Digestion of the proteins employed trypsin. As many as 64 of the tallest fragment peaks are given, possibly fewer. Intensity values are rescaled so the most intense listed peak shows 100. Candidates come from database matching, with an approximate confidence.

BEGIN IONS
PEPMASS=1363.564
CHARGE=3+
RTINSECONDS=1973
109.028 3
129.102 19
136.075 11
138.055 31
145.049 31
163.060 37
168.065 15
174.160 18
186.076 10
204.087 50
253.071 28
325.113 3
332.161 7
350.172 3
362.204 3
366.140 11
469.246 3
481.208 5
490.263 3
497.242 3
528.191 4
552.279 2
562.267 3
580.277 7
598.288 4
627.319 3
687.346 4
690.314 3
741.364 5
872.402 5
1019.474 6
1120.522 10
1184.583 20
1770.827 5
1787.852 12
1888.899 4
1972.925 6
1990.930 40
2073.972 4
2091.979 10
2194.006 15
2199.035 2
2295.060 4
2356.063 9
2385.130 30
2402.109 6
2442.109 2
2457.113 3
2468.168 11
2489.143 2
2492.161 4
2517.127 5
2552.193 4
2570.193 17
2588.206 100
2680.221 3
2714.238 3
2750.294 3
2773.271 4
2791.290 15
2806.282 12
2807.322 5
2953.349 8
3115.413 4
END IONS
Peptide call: VSYFTPGSAQNLTFMNHQGGTK carrying about 1703 Da of N-glycan of unsettled composition, taking the precursor as the M+1 isotope peak (prob. 90%)
Ion assignments: y4 362.20, y5 490.26, y6 627.32, y7 741.36, y8 872.40, y9 1019.47, y10 1120.52, y17 1787.85, y18 1888.90, y20 2199.04, b3 350.17, b4 497.24, b5 598.29, y1-H2O 129.10, y17-NH3 1770.83, b3-H2O 332.16, b5-H2O 580.28, a4 469.25, oxonium HexNAc fragment 138.06, oxonium HexNAc-2H2O 168.07, oxonium HexNAc-H2O 186.08, oxonium HexNAc 204.09, oxonium HexHexNAc 366.14, oxonium Hex2HexNAc 528.19, Y0 2385.13, Y1 2588.21, Y2 2791.29, Y3 2953.35, Y4 3115.41, imm(Y) 136.08